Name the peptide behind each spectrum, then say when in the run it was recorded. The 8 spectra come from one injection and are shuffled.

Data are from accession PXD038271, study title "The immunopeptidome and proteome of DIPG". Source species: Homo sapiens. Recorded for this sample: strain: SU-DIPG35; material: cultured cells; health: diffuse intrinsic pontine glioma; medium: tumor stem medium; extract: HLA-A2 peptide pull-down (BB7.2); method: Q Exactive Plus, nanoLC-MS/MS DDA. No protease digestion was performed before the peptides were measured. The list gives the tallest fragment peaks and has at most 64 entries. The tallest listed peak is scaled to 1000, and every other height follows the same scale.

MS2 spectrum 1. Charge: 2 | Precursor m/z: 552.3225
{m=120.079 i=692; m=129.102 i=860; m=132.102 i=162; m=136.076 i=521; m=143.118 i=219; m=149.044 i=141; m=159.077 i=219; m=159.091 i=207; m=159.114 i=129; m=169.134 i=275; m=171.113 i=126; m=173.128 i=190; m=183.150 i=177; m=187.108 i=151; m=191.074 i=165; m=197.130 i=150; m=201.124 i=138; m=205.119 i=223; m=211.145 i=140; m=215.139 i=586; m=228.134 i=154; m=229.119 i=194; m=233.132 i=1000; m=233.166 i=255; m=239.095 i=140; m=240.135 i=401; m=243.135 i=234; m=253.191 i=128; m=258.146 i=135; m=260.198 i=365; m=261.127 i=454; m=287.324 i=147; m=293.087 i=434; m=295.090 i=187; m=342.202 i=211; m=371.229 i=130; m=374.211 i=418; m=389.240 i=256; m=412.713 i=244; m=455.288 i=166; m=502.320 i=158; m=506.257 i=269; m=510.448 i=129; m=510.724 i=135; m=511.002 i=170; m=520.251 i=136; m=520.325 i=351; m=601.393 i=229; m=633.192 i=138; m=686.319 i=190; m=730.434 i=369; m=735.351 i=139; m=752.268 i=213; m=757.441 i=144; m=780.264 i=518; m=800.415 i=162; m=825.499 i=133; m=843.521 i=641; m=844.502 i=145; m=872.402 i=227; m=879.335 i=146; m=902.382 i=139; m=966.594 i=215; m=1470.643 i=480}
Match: M(ox)LIEVIEKL
Chance of being right: 0.99
Explained peaks:
{m=120.079 i=692 unknown; m=129.102 i=860 unknown; m=132.102 i=162 y1; m=136.076 i=521 unknown; m=143.118 i=219 unknown; m=149.044 i=141 unknown; m=159.077 i=219 unknown; m=159.091 i=207 unknown; m=159.114 i=129 unknown; m=169.134 i=275 unknown; m=171.113 i=126 unknown; m=173.128 i=190 unknown; m=183.150 i=177 unknown; m=187.108 i=151 unknown; m=191.074 i=165 unknown; m=197.130 i=150 b2-CH4SO; m=201.124 i=138 unknown; m=205.119 i=223 unknown; m=211.145 i=140 unknown; m=215.139 i=586 unknown; m=228.134 i=154 unknown; m=229.119 i=194 unknown; m=233.132 i=1000 a2; m=233.166 i=255 unknown; m=239.095 i=140 unknown; m=240.135 i=401 unknown; m=243.135 i=234 unknown; m=253.191 i=128 unknown; m=258.146 i=135 unknown; m=260.198 i=365 y2; m=261.127 i=454 b2; m=287.324 i=147 unknown; m=293.087 i=434 unknown; m=295.090 i=187 unknown; m=342.202 i=211 IEV internal; m=371.229 i=130 y3-H2O; m=374.211 i=418 b3; m=389.240 i=256 y3; m=412.713 i=244 unknown; m=455.288 i=166 LIEV internal; m=502.320 i=158 y4; m=506.257 i=269 unknown; m=510.448 i=129 unknown; m=510.724 i=135 unknown; m=511.002 i=170 unknown; m=520.251 i=136 unknown; m=520.325 i=351 precursor-CH4SO++; m=601.393 i=229 y5; m=633.192 i=138 unknown; m=686.319 i=190 unknown; m=730.434 i=369 y6; m=735.351 i=139 unknown; m=752.268 i=213 unknown; m=757.441 i=144 unknown; m=780.264 i=518 unknown; m=800.415 i=162 unknown; m=825.499 i=133 unknown; m=843.521 i=641 y7; m=844.502 i=145 unknown; m=872.402 i=227 unknown; m=879.335 i=146 unknown; m=902.382 i=139 unknown; m=966.594 i=215 unknown; m=1470.643 i=480 unknown}
RT: 66.9 min

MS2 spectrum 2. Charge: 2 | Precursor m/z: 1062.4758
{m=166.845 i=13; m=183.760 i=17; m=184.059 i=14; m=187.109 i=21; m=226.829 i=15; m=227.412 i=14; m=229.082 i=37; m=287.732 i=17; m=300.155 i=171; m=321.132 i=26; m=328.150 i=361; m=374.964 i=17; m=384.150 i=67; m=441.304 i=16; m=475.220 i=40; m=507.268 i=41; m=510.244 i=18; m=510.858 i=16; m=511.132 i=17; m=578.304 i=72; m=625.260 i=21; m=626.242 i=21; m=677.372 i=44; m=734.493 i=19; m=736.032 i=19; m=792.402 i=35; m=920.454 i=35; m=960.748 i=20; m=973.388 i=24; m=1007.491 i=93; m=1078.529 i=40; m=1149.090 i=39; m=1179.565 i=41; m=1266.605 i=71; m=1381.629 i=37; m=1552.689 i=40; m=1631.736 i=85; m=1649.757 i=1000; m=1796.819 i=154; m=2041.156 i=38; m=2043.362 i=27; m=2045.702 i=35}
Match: (ac)-ADVFPGNDSTASQDVANRFA
Chance of being right: 0.99
Explained peaks:
{m=166.845 i=13 unknown; m=183.760 i=17 unknown; m=184.059 i=14 unknown; m=187.109 i=21 unknown; m=226.829 i=15 unknown; m=227.412 i=14 unknown; m=229.082 i=37 b2; m=287.732 i=17 unknown; m=300.155 i=171 a3; m=321.132 i=26 unknown; m=328.150 i=361 b3; m=374.964 i=17 unknown; m=384.150 i=67 PGND internal; m=441.304 i=16 unknown; m=475.220 i=40 b4; m=507.268 i=41 y4; m=510.244 i=18 unknown; m=510.858 i=16 unknown; m=511.132 i=17 unknown; m=578.304 i=72 y5; m=625.260 i=21 unknown; m=626.242 i=21 unknown; m=677.372 i=44 y6; m=734.493 i=19 unknown; m=736.032 i=19 unknown; m=792.402 i=35 y7; m=920.454 i=35 y8; m=960.748 i=20 unknown; m=973.388 i=24 unknown; m=1007.491 i=93 y9; m=1078.529 i=40 y10; m=1149.090 i=39 unknown; m=1179.565 i=41 y11; m=1266.605 i=71 y12; m=1381.629 i=37 y13; m=1552.689 i=40 y15; m=1631.736 i=85 y16-H2O; m=1649.757 i=1000 y16; m=1796.819 i=154 y17; m=2041.156 i=38 unknown; m=2043.362 i=27 unknown; m=2045.702 i=35 unknown}
RT: 69.3 min

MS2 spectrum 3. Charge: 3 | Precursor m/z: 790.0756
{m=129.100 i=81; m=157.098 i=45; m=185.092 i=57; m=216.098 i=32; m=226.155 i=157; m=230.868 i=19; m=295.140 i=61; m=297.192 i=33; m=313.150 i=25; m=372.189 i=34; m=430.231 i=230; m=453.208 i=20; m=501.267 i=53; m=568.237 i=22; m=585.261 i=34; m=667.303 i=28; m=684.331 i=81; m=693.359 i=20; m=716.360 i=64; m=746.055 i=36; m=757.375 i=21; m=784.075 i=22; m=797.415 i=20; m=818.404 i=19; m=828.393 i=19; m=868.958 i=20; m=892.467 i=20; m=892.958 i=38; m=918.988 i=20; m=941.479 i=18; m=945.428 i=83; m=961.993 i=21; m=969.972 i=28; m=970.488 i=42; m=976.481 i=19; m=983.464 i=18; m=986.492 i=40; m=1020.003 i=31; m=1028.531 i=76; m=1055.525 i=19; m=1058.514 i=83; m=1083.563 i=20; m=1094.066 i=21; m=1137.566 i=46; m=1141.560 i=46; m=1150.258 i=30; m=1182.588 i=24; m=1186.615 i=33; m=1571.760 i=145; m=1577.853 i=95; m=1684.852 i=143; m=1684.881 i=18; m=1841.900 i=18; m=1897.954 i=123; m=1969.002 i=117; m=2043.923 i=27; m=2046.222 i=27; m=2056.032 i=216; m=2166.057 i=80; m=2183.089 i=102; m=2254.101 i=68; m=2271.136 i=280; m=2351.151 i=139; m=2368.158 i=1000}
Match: PSQSANVLGEAQKLNDSQAPKAD
Chance of being right: 0.90
Explained peaks:
{m=129.100 i=81 unknown; m=157.098 i=45 a2; m=185.092 i=57 b2; m=216.098 i=32 SQ internal; m=226.155 i=157 PK internal; m=230.868 i=19 unknown; m=295.140 i=61 b3-H2O; m=297.192 i=33 APK internal; m=313.150 i=25 b3; m=372.189 i=34 SANV internal; m=430.231 i=230 y4; m=453.208 i=20 b5-H2O; m=501.267 i=53 y5; m=568.237 i=22 b6-NH3; m=585.261 i=34 b6; m=667.303 i=28 b7-NH3; m=684.331 i=81 b7; m=693.359 i=20 y13++; m=716.360 i=64 y7; m=746.055 i=36 unknown; m=757.375 i=21 unknown; m=784.075 i=22 unknown; m=797.415 i=20 b8; m=818.404 i=19 b16-NH3++; m=828.393 i=19 unknown; m=868.958 i=20 unknown; m=892.467 i=20 y17++; m=892.958 i=38 unknown; m=918.988 i=20 unknown; m=941.479 i=18 unknown; m=945.428 i=83 y9; m=961.993 i=21 unknown; m=969.972 i=28 b19++; m=970.488 i=42 unknown; m=976.481 i=19 y19-NH3++; m=983.464 i=18 b10; m=986.492 i=40 unknown; m=1020.003 i=31 y20-NH3++; m=1028.531 i=76 y20++; m=1055.525 i=19 unknown; m=1058.514 i=83 y10; m=1083.563 i=20 y21-H2O++; m=1094.066 i=21 unknown; m=1137.566 i=46 unknown; m=1141.560 i=46 unknown; m=1150.258 i=30 unknown; m=1182.588 i=24 b12; m=1186.615 i=33 y11; m=1571.760 i=145 y15; m=1577.853 i=95 unknown; m=1684.852 i=143 y16; m=1684.881 i=18 unknown; m=1841.900 i=18 unknown; m=1897.954 i=123 y18; m=1969.002 i=117 y19; m=2043.923 i=27 unknown; m=2046.222 i=27 unknown; m=2056.032 i=216 y20; m=2166.057 i=80 y21-H2O; m=2183.089 i=102 unknown; m=2254.101 i=68 y22-NH3; m=2271.136 i=280 y22; m=2351.151 i=139 unknown; m=2368.158 i=1000 unknown}
RT: 42.6 min

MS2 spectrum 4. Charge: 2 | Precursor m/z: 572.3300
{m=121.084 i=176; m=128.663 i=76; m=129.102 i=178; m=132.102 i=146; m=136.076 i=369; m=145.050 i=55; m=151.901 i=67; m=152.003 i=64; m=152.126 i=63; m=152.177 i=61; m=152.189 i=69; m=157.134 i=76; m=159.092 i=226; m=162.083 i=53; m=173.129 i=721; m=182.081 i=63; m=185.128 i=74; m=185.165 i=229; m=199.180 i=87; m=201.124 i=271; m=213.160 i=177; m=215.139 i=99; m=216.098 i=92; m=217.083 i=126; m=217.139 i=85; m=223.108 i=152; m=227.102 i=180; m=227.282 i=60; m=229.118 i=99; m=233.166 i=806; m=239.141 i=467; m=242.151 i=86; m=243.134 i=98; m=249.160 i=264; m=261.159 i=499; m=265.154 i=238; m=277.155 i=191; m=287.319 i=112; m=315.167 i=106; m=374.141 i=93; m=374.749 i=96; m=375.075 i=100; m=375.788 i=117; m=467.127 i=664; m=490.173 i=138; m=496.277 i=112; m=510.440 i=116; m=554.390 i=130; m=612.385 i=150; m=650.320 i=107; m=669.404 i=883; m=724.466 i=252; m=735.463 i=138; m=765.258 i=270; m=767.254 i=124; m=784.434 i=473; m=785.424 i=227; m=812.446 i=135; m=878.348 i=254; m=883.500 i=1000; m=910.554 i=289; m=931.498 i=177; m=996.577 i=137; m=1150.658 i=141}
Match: FLVDGPRVQL
Chance of being right: 0.99
Explained peaks:
{m=121.084 i=176 unknown; m=128.663 i=76 unknown; m=129.102 i=178 unknown; m=132.102 i=146 y1; m=136.076 i=369 unknown; m=145.050 i=55 unknown; m=151.901 i=67 unknown; m=152.003 i=64 unknown; m=152.126 i=63 unknown; m=152.177 i=61 unknown; m=152.189 i=69 unknown; m=157.134 i=76 unknown; m=159.092 i=226 unknown; m=162.083 i=53 unknown; m=173.129 i=721 unknown; m=182.081 i=63 unknown; m=185.128 i=74 unknown; m=185.165 i=229 unknown; m=199.180 i=87 unknown; m=201.124 i=271 unknown; m=213.160 i=177 unknown; m=215.139 i=99 unknown; m=216.098 i=92 unknown; m=217.083 i=126 unknown; m=217.139 i=85 unknown; m=223.108 i=152 unknown; m=227.102 i=180 unknown; m=227.282 i=60 unknown; m=229.118 i=99 unknown; m=233.166 i=806 a2; m=239.141 i=467 unknown; m=242.151 i=86 y2-H2O; m=243.134 i=98 y2-NH3; m=249.160 i=264 unknown; m=261.159 i=499 b2; m=265.154 i=238 unknown; m=277.155 i=191 unknown; m=287.319 i=112 unknown; m=315.167 i=106 unknown; m=374.141 i=93 unknown; m=374.749 i=96 unknown; m=375.075 i=100 unknown; m=375.788 i=117 unknown; m=467.127 i=664 unknown; m=490.173 i=138 unknown; m=496.277 i=112 unknown; m=510.440 i=116 unknown; m=554.390 i=130 unknown; m=612.385 i=150 y5; m=650.320 i=107 unknown; m=669.404 i=883 y6; m=724.466 i=252 unknown; m=735.463 i=138 unknown; m=765.258 i=270 unknown; m=767.254 i=124 unknown; m=784.434 i=473 y7; m=785.424 i=227 b7; m=812.446 i=135 unknown; m=878.348 i=254 unknown; m=883.500 i=1000 y8; m=910.554 i=289 unknown; m=931.498 i=177 unknown; m=996.577 i=137 y9; m=1150.658 i=141 unknown}
RT: 61.4 min

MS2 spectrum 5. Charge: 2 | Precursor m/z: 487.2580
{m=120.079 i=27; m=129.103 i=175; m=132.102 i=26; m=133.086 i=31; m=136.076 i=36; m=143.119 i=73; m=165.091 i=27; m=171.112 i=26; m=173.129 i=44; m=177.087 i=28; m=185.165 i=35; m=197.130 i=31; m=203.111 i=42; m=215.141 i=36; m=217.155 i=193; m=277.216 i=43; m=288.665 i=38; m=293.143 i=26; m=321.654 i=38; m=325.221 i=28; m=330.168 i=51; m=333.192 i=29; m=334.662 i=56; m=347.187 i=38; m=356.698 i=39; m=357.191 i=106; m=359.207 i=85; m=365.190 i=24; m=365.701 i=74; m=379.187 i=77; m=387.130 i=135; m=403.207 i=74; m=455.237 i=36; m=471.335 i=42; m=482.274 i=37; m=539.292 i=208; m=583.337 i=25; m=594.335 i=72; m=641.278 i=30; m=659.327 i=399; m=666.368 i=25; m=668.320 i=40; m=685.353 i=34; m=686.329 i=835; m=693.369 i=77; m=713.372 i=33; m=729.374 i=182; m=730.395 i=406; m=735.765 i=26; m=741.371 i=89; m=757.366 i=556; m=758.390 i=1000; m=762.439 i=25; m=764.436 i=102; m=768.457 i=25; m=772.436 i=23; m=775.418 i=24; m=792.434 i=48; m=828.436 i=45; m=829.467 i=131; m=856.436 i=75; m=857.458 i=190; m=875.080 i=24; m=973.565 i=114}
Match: RLPDGM(ox)AVV
Chance of being right: 0.99
Explained peaks:
{m=120.079 i=27 unknown; m=129.103 i=175 unknown; m=132.102 i=26 unknown; m=133.086 i=31 unknown; m=136.076 i=36 unknown; m=143.119 i=73 unknown; m=165.091 i=27 unknown; m=171.112 i=26 unknown; m=173.129 i=44 unknown; m=177.087 i=28 unknown; m=185.165 i=35 unknown; m=197.130 i=31 unknown; m=203.111 i=42 unknown; m=215.141 i=36 unknown; m=217.155 i=193 y2; m=277.216 i=43 unknown; m=288.665 i=38 unknown; m=293.143 i=26 unknown; m=321.654 i=38 unknown; m=325.221 i=28 unknown; m=330.168 i=51 unknown; m=333.192 i=29 unknown; m=334.662 i=56 b6-H2O++; m=347.187 i=38 unknown; m=356.698 i=39 unknown; m=357.191 i=106 unknown; m=359.207 i=85 unknown; m=365.190 i=24 unknown; m=365.701 i=74 unknown; m=379.187 i=77 b7++; m=387.130 i=135 unknown; m=403.207 i=74 unknown; m=455.237 i=36 unknown; m=471.335 i=42 unknown; m=482.274 i=37 b4; m=539.292 i=208 b5; m=583.337 i=25 unknown; m=594.335 i=72 unknown; m=641.278 i=30 unknown; m=659.327 i=399 unknown; m=666.368 i=25 unknown; m=668.320 i=40 b6-H2O; m=685.353 i=34 unknown; m=686.329 i=835 b6; m=693.369 i=77 b7-CH4SO; m=713.372 i=33 unknown; m=729.374 i=182 a7; m=730.395 i=406 unknown; m=735.765 i=26 unknown; m=741.371 i=89 unknown; m=757.366 i=556 b7; m=758.390 i=1000 unknown; m=762.439 i=25 unknown; m=764.436 i=102 unknown; m=768.457 i=25 unknown; m=772.436 i=23 unknown; m=775.418 i=24 unknown; m=792.434 i=48 b8-CH4SO; m=828.436 i=45 a8; m=829.467 i=131 unknown; m=856.436 i=75 b8; m=857.458 i=190 unknown; m=875.080 i=24 unknown; m=973.565 i=114 unknown}
RT: 39.5 min

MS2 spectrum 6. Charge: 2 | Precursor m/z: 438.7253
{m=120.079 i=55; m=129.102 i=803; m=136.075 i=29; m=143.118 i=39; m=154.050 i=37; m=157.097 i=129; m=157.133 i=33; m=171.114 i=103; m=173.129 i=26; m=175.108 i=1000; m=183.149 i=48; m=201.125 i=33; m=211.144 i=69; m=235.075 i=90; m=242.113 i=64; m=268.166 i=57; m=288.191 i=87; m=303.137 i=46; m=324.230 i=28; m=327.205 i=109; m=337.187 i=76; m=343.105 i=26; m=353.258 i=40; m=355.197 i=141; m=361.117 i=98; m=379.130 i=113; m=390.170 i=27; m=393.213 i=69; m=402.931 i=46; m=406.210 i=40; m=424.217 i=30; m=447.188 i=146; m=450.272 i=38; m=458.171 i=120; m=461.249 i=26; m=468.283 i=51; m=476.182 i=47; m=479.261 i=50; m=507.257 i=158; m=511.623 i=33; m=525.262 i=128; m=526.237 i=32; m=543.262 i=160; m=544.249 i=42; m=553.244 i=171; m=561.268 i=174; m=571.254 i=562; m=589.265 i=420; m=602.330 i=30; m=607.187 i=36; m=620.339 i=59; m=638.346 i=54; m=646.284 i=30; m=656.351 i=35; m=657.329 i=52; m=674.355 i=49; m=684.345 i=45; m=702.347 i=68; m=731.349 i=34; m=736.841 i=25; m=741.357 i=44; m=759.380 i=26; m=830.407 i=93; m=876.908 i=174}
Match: SM(ox)SGPLIGV
Chance of being right: 0.99
Explained peaks:
{m=120.079 i=55 unknown; m=129.102 i=803 unknown; m=136.075 i=29 unknown; m=143.118 i=39 unknown; m=154.050 i=37 unknown; m=157.097 i=129 y2-H2O; m=157.133 i=33 unknown; m=171.114 i=103 unknown; m=173.129 i=26 unknown; m=175.108 i=1000 y2; m=183.149 i=48 unknown; m=201.125 i=33 unknown; m=211.144 i=69 unknown; m=235.075 i=90 b2; m=242.113 i=64 SGP internal; m=268.166 i=57 GPL internal; m=288.191 i=87 y3; m=303.137 i=46 unknown; m=324.230 i=28 PLI internal; m=327.205 i=109 unknown; m=337.187 i=76 unknown; m=343.105 i=26 unknown; m=353.258 i=40 unknown; m=355.197 i=141 SGPL internal; m=361.117 i=98 b4-H2O; m=379.130 i=113 b4; m=390.170 i=27 unknown; m=393.213 i=69 unknown; m=402.931 i=46 unknown; m=406.210 i=40 unknown; m=424.217 i=30 unknown; m=447.188 i=146 unknown; m=450.272 i=38 unknown; m=458.171 i=120 b5-H2O; m=461.249 i=26 unknown; m=468.283 i=51 unknown; m=476.182 i=47 b5; m=479.261 i=50 unknown; m=507.257 i=158 unknown; m=511.623 i=33 unknown; m=525.262 i=128 unknown; m=526.237 i=32 unknown; m=543.262 i=160 unknown; m=544.249 i=42 unknown; m=553.244 i=171 unknown; m=561.268 i=174 a6; m=571.254 i=562 b6-H2O; m=589.265 i=420 b6; m=602.330 i=30 unknown; m=607.187 i=36 unknown; m=620.339 i=59 unknown; m=638.346 i=54 unknown; m=646.284 i=30 unknown; m=656.351 i=35 unknown; m=657.329 i=52 unknown; m=674.355 i=49 a7; m=684.345 i=45 b7-H2O; m=702.347 i=68 b7; m=731.349 i=34 unknown; m=736.841 i=25 unknown; m=741.357 i=44 b8-H2O; m=759.380 i=26 b8; m=830.407 i=93 unknown; m=876.908 i=174 unknown}
RT: 56.4 min

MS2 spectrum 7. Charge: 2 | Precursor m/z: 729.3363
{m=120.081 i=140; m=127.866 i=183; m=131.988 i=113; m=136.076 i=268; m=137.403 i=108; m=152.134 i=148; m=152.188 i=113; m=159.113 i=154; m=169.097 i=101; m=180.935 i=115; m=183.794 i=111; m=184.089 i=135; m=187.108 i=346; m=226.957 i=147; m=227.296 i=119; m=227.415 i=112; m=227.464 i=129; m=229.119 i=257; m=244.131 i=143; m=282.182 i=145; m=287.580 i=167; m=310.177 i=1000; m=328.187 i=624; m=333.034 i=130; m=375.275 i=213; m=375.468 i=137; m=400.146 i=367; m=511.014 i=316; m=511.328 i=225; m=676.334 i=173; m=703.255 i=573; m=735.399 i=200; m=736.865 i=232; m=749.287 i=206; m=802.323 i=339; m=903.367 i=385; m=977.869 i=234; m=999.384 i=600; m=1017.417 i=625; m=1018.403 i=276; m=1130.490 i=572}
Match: (ac)-VSVINTVDTSHED
Chance of being right: 0.99
Explained peaks:
{m=120.081 i=140 unknown; m=127.866 i=183 unknown; m=131.988 i=113 unknown; m=136.076 i=268 unknown; m=137.403 i=108 unknown; m=152.134 i=148 unknown; m=152.188 i=113 unknown; m=159.113 i=154 SV-CO internal; m=169.097 i=101 SV-H2O internal; m=180.935 i=115 unknown; m=183.794 i=111 unknown; m=184.089 i=135 unknown; m=187.108 i=346 SV internal; m=226.957 i=147 unknown; m=227.296 i=119 unknown; m=227.415 i=112 unknown; m=227.464 i=129 unknown; m=229.119 i=257 b2; m=244.131 i=143 unknown; m=282.182 i=145 unknown; m=287.580 i=167 unknown; m=310.177 i=1000 b3-H2O; m=328.187 i=624 b3; m=333.034 i=130 unknown; m=375.275 i=213 unknown; m=375.468 i=137 unknown; m=400.146 i=367 y3; m=511.014 i=316 unknown; m=511.328 i=225 unknown; m=676.334 i=173 unknown; m=703.255 i=573 y6; m=735.399 i=200 unknown; m=736.865 i=232 unknown; m=749.287 i=206 unknown; m=802.323 i=339 y7; m=903.367 i=385 y8; m=977.869 i=234 unknown; m=999.384 i=600 unknown; m=1017.417 i=625 y9; m=1018.403 i=276 unknown; m=1130.490 i=572 y10}
RT: 63.3 min

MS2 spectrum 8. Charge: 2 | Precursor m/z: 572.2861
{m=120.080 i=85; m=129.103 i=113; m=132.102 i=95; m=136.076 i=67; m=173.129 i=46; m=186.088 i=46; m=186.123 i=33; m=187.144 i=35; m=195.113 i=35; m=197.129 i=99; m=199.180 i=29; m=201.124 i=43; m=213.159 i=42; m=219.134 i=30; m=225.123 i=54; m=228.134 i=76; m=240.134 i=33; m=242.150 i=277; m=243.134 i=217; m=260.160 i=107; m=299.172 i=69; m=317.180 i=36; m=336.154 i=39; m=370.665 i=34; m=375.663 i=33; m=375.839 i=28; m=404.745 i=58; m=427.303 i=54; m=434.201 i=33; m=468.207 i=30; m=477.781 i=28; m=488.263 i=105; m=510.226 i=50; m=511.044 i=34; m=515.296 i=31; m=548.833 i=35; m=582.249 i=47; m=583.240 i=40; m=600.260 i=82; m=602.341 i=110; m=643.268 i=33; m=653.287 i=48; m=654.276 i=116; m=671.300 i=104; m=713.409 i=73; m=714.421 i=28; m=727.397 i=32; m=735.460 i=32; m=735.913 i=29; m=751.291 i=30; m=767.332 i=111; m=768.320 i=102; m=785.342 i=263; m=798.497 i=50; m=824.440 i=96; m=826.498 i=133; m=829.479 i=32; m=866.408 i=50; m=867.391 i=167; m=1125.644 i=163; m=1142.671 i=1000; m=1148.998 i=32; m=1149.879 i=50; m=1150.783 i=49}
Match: QLDENANVQL
Chance of being right: 0.99
Explained peaks:
{m=120.080 i=85 unknown; m=129.103 i=113 unknown; m=132.102 i=95 y1; m=136.076 i=67 unknown; m=173.129 i=46 unknown; m=186.088 i=46 unknown; m=186.123 i=33 unknown; m=187.144 i=35 unknown; m=195.113 i=35 unknown; m=197.129 i=99 unknown; m=199.180 i=29 unknown; m=201.124 i=43 unknown; m=213.159 i=42 unknown; m=219.134 i=30 unknown; m=225.123 i=54 b2-NH3; m=228.134 i=76 unknown; m=240.134 i=33 unknown; m=242.150 i=277 b2; m=243.134 i=217 y2-NH3; m=260.160 i=107 y2; m=299.172 i=69 unknown; m=317.180 i=36 unknown; m=336.154 i=39 unknown; m=370.665 i=34 unknown; m=375.663 i=33 unknown; m=375.839 i=28 unknown; m=404.745 i=58 unknown; m=427.303 i=54 unknown; m=434.201 i=33 unknown; m=468.207 i=30 b4-H2O; m=477.781 i=28 unknown; m=488.263 i=105 unknown; m=510.226 i=50 unknown; m=511.044 i=34 unknown; m=515.296 i=31 unknown; m=548.833 i=35 unknown; m=582.249 i=47 b5-H2O; m=583.240 i=40 b5-NH3; m=600.260 i=82 b5; m=602.341 i=110 unknown; m=643.268 i=33 unknown; m=653.287 i=48 b6-H2O; m=654.276 i=116 b6-NH3; m=671.300 i=104 b6; m=713.409 i=73 unknown; m=714.421 i=28 unknown; m=727.397 i=32 unknown; m=735.460 i=32 unknown; m=735.913 i=29 unknown; m=751.291 i=30 unknown; m=767.332 i=111 b7-H2O; m=768.320 i=102 b7-NH3; m=785.342 i=263 b7; m=798.497 i=50 unknown; m=824.440 i=96 unknown; m=826.498 i=133 unknown; m=829.479 i=32 unknown; m=866.408 i=50 b8-H2O; m=867.391 i=167 b8-NH3; m=1125.644 i=163 unknown; m=1142.671 i=1000 unknown; m=1148.998 i=32 unknown; m=1149.879 i=50 unknown; m=1150.783 i=49 unknown}
RT: 50.5 min